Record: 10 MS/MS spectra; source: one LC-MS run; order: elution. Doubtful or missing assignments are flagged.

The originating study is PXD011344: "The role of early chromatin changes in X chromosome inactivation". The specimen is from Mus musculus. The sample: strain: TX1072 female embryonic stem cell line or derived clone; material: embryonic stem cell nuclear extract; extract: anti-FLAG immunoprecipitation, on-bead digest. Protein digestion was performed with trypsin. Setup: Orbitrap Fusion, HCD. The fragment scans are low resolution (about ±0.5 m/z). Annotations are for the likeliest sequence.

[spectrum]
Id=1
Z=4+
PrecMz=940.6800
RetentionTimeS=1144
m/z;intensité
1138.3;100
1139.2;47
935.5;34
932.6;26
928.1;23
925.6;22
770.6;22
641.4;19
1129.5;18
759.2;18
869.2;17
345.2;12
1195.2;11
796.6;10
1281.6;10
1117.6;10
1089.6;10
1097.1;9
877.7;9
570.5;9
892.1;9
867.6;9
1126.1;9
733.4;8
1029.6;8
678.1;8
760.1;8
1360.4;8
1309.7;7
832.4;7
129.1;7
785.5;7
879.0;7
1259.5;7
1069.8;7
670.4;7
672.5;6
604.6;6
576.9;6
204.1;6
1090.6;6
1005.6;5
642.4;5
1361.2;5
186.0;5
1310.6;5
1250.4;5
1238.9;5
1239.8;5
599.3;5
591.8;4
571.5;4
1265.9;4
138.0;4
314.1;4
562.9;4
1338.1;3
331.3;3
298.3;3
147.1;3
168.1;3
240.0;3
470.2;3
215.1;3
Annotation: y1-H2O at 129.1, y1 at 147.1, b2-H2O at 168.1, b2 at 186.0, b3 at 314.1, b6 at 599.3, b7 at 670.4, y6 at 733.4, y21³⁺ at 759.2, b8 at 785.5, y22³⁺ at 796.6, b17²⁺ at 892.1, y17²⁺ at 932.6, y20²⁺ at 1089.6, y10 at 1117.6, y31³⁺ at 1126.1, y21²⁺ at 1138.3, y24²⁺ at 1309.7, y25²⁺ at 1360.4
Proposed sequence: GKQADVADQQTTELPAENGETEN[Deamidated]QSPASEEEKEAK
Estimated probability: 35%
Other candidates: GKQADVADQQTTELPAEN[Deamidated]GETENQSPASEEEKEAK [30%]; GKQADVADQQTTELPAENGETENQ[Deamidated]SPASEEEKEAK [30%]

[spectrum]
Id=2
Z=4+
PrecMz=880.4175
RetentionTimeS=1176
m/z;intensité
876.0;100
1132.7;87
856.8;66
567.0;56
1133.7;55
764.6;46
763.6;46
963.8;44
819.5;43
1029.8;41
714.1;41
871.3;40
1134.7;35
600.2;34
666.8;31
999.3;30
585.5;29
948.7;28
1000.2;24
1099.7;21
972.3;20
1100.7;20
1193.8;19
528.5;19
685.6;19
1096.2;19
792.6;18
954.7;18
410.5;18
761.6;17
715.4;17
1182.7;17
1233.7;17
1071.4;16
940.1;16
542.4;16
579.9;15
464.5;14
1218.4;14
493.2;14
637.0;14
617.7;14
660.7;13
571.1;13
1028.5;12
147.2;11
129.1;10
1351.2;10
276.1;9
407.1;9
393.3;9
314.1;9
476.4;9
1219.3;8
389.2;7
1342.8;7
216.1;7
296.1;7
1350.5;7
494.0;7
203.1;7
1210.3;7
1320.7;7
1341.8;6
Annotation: y1-H2O at 129.1, y1 at 147.2, y2 at 276.1, y3 at 389.2, y7²⁺ at 410.5, b10²⁺ at 493.2, y10²⁺ at 567.0, y5 at 585.5, b21³⁺ at 666.8, y15²⁺ at 761.6, b17²⁺ at 792.6, y7 at 819.5, b18²⁺ at 856.8, parent-H2O⁴⁺ at 876.0, y8 or y29³⁺ at 948.7, b20²⁺ at 963.8, b21²⁺ at 999.3, b23²⁺ at 1071.4, y10 at 1132.7, y10+i at 1133.7, b12-NH3 at 1182.7, y25²⁺ at 1218.4, y11 at 1233.7, y12 at 1320.7, b29-H2O²⁺ at 1341.8, b29²⁺ at 1350.5
Proposed sequence: NRGSGFGHN[Deamidated]GVDGNGVGQSQAGSGSTPSEPHPVLEK
Estimated probability: 55%
Other candidates: NRGSGFGHNGVDGN[Deamidated]GVGQSQAGSGSTPSEPHPVLEK [15%]

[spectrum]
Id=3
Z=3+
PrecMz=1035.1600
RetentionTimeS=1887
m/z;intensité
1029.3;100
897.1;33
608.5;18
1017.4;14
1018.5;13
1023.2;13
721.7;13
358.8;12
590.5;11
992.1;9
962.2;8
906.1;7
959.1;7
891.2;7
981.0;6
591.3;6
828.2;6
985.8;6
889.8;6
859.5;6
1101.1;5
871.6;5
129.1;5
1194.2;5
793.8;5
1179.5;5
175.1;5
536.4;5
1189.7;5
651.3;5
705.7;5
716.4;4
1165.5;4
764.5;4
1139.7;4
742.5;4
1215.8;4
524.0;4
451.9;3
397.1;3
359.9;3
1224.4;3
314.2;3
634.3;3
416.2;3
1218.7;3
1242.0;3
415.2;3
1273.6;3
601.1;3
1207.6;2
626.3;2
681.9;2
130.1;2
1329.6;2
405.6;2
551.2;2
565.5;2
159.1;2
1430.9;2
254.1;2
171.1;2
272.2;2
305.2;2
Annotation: imm W at 159.1, y1 at 175.1, a3 at 272.2, y6²⁺ at 358.8, b4 at 415.2, y7²⁺ at 416.2, y8²⁺ at 451.9, y11²⁺ at 608.5, y6 at 716.4, y13²⁺ at 721.7, y24³⁺ at 897.1, y27³⁺ at 992.1, b20²⁺ at 1101.1, b22²⁺ at 1194.2
Proposed sequence: ELGDIQGHSRPVNEEPEPSEADAAGRWR selected as M+1
Estimated probability: 90%
Other candidates: none

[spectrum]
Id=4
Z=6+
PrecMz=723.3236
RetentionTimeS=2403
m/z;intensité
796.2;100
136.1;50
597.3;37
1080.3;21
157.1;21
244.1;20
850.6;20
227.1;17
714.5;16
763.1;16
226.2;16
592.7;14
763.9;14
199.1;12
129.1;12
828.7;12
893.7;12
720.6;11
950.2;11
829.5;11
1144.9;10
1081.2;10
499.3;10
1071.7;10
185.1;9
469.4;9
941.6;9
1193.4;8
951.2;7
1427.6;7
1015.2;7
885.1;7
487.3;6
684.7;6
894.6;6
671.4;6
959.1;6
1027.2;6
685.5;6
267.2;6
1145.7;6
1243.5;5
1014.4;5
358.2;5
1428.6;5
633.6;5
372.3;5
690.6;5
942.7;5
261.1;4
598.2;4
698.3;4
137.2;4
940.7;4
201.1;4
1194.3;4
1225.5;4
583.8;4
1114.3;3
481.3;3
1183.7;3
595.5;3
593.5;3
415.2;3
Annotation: y1-H2O at 129.1, imm Y at 136.1, a2 at 157.1, b2 at 185.1, y2-H2O at 226.2, y2-NH3 at 227.1, y2 at 244.1, y3 at 372.3, a4 at 415.2, y4 at 469.4, b10²⁺ or y10²⁺ at 592.7, y5 at 597.3, y5+i at 598.2, b12²⁺ or y18-H2O³⁺ at 714.5, b13²⁺ at 763.1, y20³⁺ at 796.2, b14²⁺ or y14²⁺ at 828.7, y8 at 941.6, y8+i at 942.7, y16²⁺ at 950.2, y17²⁺ at 1014.4, y18²⁺ at 1080.3, y19²⁺ or b19-H2O²⁺ at 1144.9, y10 at 1183.7, y20²⁺ at 1193.4, b12 at 1427.6, b12+i at 1428.6
Proposed sequence: ALEETEEDHEEDPMMYPEMELESEKENKEQSQPKPK selected as M+1
Estimated probability: 98%
Other candidates: none

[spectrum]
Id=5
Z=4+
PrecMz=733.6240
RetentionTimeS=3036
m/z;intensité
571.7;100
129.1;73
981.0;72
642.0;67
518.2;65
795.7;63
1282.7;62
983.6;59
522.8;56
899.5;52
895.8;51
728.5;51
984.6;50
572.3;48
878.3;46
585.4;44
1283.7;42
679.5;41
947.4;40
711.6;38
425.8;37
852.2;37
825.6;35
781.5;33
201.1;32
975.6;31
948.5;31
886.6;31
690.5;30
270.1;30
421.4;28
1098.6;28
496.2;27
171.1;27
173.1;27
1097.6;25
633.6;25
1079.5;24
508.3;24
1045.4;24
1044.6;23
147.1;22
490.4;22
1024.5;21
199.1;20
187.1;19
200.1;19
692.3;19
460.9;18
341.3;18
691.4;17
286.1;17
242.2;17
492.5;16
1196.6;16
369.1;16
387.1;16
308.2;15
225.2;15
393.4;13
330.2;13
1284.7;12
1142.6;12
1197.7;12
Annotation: y4 at 496.2, b10²⁺ at 585.4, b11²⁺ at 642.0, y13-H3PO4²⁺ at 679.5, b12²⁺ at 690.5, y13²⁺ at 728.5, y7 at 781.5, b14²⁺ at 795.7, y15²⁺ at 825.6, b15²⁺ at 852.2, b16²⁺ at 895.8, y9-H3PO4 at 947.4, b9-NH3 at 1024.5, y10-H3PO4 at 1044.6, y9 at 1045.4, y10 at 1142.6, b11 at 1282.7, b11+i at 1283.7
Proposed sequence: AKQDLRAEEQLPPLLSPPS[Phospho]PSTPHSR
Estimated probability: 85%
Other candidates: AKQDLRAEEQLPPLLSPPSPST[Phospho]PHSR [5%]
Error: +0.6 ppm

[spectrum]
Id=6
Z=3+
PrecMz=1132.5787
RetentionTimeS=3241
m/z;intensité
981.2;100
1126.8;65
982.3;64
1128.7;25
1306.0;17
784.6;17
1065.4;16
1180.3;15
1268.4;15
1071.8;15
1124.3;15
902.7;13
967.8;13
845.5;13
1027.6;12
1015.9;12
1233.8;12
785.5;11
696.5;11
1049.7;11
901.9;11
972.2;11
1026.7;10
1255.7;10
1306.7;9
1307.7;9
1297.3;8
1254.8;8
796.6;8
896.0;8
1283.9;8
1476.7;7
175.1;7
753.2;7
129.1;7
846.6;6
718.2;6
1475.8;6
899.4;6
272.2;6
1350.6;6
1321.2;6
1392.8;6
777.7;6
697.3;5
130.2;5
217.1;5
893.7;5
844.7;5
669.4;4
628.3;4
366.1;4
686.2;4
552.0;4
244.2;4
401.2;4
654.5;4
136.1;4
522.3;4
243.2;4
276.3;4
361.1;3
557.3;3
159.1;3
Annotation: y1 at 175.1, b2 at 243.2, b5 at 557.3, b6 at 686.2, y14²⁺ at 696.5, y8 at 784.6, b14²⁺ at 796.6, y17²⁺ at 845.5, y18²⁺ at 901.9, y11 at 1026.7, b11 at 1233.8, y13 at 1254.8, b24²⁺ at 1306.0, b13 at 1476.7
Proposed sequence: NQGRTEVSFTLNEDLANIHDIGGKPASVSAPR selected as M+2
Estimated probability: 85%
Other candidates: none

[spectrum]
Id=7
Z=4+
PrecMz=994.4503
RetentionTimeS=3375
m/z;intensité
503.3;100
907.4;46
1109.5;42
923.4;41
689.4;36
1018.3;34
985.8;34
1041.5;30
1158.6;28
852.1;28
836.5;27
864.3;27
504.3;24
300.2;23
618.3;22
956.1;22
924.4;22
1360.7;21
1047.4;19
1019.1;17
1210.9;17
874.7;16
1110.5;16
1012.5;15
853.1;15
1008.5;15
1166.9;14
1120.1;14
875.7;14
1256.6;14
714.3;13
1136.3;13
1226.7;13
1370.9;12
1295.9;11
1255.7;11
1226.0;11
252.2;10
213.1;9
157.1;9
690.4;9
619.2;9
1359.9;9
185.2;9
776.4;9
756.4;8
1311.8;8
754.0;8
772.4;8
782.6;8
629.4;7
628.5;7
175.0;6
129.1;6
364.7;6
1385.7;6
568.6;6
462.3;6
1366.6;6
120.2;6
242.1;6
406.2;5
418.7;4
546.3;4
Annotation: imm F at 120.2, a2 at 157.1, b2 at 185.2, y5²⁺ at 252.2, b3 at 300.2, y4 at 406.2, y8²⁺ at 418.7, y9²⁺ at 462.3, y5 at 503.3, y5+i at 504.3, b11-H3PO4²⁺ at 568.6, y6 at 618.3, y6+i at 619.2, y7 at 689.4, y7+i at 690.4, b7 at 756.4, y8 at 836.5, b23³⁺ at 864.3, b24³⁺ at 907.4, y9 at 923.4, y9+i at 924.4, b19-H3PO4²⁺ or b27³⁺ at 1018.3, y28³⁺ or y29-H3PO4³⁺ at 1041.5, b28³⁺ at 1047.4, y11 at 1109.5, y11+i at 1110.5, b30³⁺ at 1120.1, y33³⁺ at 1226.0, y12 at 1256.6, b23²⁺ at 1295.9, y13 at 1385.7
Proposed sequence: SPDPEMVPRGS[Phospho]PVRHSPPELSQEEFGESFADPGSSR
Estimated probability: 50%
Other candidates: SPDPEMVPRGSPVRHS[Phospho]PPELSQEEFGESFADPGSSR [30%]

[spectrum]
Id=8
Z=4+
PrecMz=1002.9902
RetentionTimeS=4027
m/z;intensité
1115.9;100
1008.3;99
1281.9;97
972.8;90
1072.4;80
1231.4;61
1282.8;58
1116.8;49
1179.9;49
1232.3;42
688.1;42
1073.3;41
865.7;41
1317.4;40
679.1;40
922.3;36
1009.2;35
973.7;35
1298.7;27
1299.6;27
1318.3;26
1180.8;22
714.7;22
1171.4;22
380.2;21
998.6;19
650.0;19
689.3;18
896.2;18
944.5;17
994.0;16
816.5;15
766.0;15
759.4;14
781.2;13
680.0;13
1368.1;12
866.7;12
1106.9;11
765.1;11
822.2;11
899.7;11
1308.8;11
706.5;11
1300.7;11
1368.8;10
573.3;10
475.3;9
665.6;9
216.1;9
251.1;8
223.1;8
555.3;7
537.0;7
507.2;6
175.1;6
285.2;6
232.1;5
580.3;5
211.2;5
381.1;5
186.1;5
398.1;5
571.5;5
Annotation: y1 at 175.1, b2 at 211.2, b7²⁺ at 380.2, b10²⁺ at 537.0, b6-H2O at 555.3, b6 at 573.3, b11²⁺ at 580.3, b7 at 759.4, y12²⁺ at 766.0, b8 at 816.5, b9 at 944.5, b10 or y18²⁺ at 1072.4, y19²⁺ at 1115.9, y31³⁺ or y20²⁺ at 1179.9, y21²⁺ at 1231.4, y22²⁺ at 1281.9, y23-H2O²⁺ at 1308.8, y23²⁺ at 1317.4, y24²⁺ at 1368.1
Proposed sequence: LPSSSTWGQQSNTATCQSQATLSLAEIQ[Deamidated]KLEEERER selected as M+1
Estimated probability: 75%
Other candidates: none

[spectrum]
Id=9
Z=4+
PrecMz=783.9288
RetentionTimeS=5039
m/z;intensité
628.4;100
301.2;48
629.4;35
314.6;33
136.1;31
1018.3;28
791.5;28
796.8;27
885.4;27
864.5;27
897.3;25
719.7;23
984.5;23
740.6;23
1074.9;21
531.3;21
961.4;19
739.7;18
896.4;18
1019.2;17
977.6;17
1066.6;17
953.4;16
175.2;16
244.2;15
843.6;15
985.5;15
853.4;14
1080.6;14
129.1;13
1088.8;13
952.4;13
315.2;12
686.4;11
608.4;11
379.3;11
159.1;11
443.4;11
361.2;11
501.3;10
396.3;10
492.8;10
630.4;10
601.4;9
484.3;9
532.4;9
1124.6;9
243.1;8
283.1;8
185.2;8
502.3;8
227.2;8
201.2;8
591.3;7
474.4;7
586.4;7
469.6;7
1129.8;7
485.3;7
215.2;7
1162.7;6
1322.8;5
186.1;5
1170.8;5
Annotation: y1-H2O at 129.1, a2 at 215.2, b2 or b4²⁺ at 243.1, y3-H2O at 283.1, y3 at 301.2, b7²⁺ at 379.3, y4-H2O at 396.3, b8²⁺ at 443.4, b9²⁺ at 492.8, y5 at 501.3, b5 at 586.4, y15²⁺ at 796.8, y16²⁺ at 853.4, b8 at 885.4, y17²⁺ at 896.4, y18²⁺ at 961.4, b9 at 984.5, b9+i at 985.5, y19²⁺ or b19-H2O²⁺ at 1018.3, y20²⁺ at 1074.9, b10-NH3 at 1080.6, y21²⁺ at 1124.6, b12-H2O at 1322.8
Proposed sequence: KNNQTNGQVLNESLIASLQHSLQLSLPGK selected as M+1
Estimated probability: 85%
Other candidates: KNNQTNGQVLNESLIASLQHSLQ[Deamidated]LSLPGK [10%]

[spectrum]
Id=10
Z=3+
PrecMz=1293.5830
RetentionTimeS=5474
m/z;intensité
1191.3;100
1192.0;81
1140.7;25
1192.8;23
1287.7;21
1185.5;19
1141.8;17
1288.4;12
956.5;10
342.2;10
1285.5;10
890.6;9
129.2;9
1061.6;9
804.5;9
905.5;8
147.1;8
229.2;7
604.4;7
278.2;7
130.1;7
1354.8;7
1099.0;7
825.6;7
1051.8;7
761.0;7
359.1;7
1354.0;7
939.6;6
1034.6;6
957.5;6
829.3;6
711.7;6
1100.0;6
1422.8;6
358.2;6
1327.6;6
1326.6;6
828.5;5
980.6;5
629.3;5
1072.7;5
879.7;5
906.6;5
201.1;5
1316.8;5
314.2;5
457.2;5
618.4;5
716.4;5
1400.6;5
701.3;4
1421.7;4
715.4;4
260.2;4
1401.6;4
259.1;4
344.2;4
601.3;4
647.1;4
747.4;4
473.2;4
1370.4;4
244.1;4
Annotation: y1-H2O at 129.2, y1 at 147.1, y2 at 260.2, y5 at 618.4, y11²⁺ at 647.1, y6 at 747.4, y13²⁺ at 761.0, y7 at 804.5, y14²⁺ at 825.6, b7 at 829.3, y8 at 905.5, y8+i at 906.6, y9 at 1034.6, y18²⁺ at 1061.6, b22-H2O²⁺ or b22-NH3²⁺ at 1285.5, parent-H2O³⁺ at 1287.7, y22-H2O²⁺ or y22-NH3²⁺ at 1288.4, y12 at 1421.7
Proposed sequence: [Carbamyl]-ADIDNKEQSELDQDLEDVEEVEEEETGEETKIK
Estimated probability: 50%
Other candidates: none